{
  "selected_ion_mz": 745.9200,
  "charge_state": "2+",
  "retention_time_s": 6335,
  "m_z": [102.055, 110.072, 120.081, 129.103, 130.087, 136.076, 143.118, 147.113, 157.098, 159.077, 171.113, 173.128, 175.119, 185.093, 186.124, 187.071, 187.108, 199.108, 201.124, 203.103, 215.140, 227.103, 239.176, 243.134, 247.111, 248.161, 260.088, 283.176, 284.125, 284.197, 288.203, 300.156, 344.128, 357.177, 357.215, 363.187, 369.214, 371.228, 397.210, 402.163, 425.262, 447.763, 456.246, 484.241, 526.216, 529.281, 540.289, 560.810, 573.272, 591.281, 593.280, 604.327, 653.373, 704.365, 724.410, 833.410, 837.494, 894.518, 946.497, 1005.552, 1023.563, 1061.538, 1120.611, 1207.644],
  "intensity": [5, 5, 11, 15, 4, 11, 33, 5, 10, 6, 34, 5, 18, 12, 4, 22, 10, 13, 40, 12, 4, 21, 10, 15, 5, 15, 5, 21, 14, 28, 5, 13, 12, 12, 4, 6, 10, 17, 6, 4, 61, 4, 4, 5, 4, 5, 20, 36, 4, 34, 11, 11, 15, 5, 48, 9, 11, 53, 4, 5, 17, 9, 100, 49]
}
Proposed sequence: GLISPEGLAIDHIR - secure, 99%
Elemental formula: C66H111N19O20 | Theoretical neutral mass: 1489.8253 Da | Matched intensity: 72% | Bond coverage: 12 of 13 | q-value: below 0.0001 | From protein: Nidogen-2 (NID2, Q14112) | Protein's organism: Homo sapiens | Peptide ends: one end was not made by the enzyme
Assignments: immonium E = 102.055 | immonium H = 110.072 | a2 = 143.118 | int(SP-28) = 157.098 | int(EG-28) = 159.077 | b2 = 171.113 | int(IS-28) = 173.128 | y1 = 175.119 | int(SP) = 185.093 | int(EG) = 187.071 | int(PE-28) = 199.108 | int(IS) = 201.124 | int(PE) = 227.103 | int(PEG) = 284.125 | b3 = 284.197 | y2 = 288.203 | int(EGL) = 300.156 | b4 = 371.228 | int(PEGL) = 397.210 | y3 = 425.262 | y8^2 = 447.763 | y4 = 540.289 | y10^2 = 560.810 | y11^2 = 604.327 | y5 = 653.373 | y6 = 724.410 | y7 = 837.494 | y8 = 894.518 | y9-18 = 1005.552 | y9 = 1023.563 | y10 = 1120.611 | y11 = 1207.644

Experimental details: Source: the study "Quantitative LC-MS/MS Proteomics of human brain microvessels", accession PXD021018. Biological source: Homo sapiens. Label-free quantitative proteomics of microvessels isolated from human brain samples to measure drug-metabolizing enzymes, transporters and other proteins for use in physiologically based pharmacokinetic models. The samples are individual donor brains. The sample: material: brain microvessels; extract: tryptic peptides (FASP). Proteolytic enzyme: trypsin. The instrument was Q Exactive HF, and the fragmentation method was HCD.